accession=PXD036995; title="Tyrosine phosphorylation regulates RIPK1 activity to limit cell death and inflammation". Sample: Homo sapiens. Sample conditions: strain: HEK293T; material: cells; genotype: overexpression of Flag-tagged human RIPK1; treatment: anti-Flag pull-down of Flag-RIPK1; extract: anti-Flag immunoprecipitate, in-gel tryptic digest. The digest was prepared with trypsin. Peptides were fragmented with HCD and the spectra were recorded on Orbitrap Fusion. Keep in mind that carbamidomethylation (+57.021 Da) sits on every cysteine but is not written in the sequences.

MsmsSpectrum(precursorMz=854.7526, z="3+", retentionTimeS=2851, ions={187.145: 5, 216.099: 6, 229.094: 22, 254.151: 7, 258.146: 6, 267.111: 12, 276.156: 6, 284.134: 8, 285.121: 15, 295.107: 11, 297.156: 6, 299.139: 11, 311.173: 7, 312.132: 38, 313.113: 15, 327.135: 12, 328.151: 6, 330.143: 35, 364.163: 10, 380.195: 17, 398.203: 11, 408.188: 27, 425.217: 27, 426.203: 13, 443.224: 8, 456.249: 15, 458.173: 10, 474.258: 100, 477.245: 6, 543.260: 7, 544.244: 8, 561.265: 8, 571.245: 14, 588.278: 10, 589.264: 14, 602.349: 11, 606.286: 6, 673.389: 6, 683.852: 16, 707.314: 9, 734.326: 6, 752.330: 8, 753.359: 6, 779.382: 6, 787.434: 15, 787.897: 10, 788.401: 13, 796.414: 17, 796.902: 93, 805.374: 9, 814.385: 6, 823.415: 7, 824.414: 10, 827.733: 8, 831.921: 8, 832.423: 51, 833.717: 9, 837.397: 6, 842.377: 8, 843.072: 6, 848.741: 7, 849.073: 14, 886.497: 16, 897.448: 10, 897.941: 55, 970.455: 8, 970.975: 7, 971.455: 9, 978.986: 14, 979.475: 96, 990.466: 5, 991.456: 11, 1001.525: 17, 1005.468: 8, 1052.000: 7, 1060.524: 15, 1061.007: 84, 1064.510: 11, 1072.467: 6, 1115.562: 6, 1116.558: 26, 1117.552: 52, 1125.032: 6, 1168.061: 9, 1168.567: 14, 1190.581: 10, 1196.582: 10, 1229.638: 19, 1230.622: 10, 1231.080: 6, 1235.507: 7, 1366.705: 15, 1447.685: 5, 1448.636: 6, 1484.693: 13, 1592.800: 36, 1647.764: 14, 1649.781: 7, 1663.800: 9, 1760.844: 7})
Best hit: NGGTLYYMAPEHLNDVNAKPTEK
Conf.: secure
Molecular formula: C112H172N30O37S
Calculated monoisotopic mass: 2561.2220 Da
Precursor mass error: +5.4 ppm
Explained intensity: 37%
Backbone bonds with an ion: 15 of 22
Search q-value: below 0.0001
Precursor neutral mass: 2561.236 Da
Ions assigned: 276.156 = y2, 474.258 = y4, 602.349 = y5, 673.389 = y6, 787.434 = y7, 886.497 = y8, 1001.525 = y9, 1115.562 = y10, 796.414 = y14++, 831.921 = y15++, 897.448 = y16++, 978.986 = y17++, 1060.524 = y18++, 229.094 = b3, 330.143 = b4, 443.224 = b5, 606.286 = b6, 1447.685 = b13, 258.146 = y2-H2O, 456.249 = y4-H2O, 787.897 = y14-NH3++, 823.415 = y15-NH3++, 970.455 = y17-NH3++, 1052.000 = y18-NH3++, 312.132 = b4-H2O, 313.113 = b4-NH3, 425.217 = b5-H2O, 426.203 = b5-NH3, 588.278 = b6-H2O, 589.264 = b6-NH3, 752.330 = b7-NH3, 848.741 = p-H2O+++, 849.073 = p-NH3+++, 216.099 = internal GGT, 328.151 = internal PTE, 364.163 = internal PEH, 380.195 = internal EHL, 458.173 = internal YYM, 477.245 = internal PEHL, 788.401 = y14-NH3++ 13C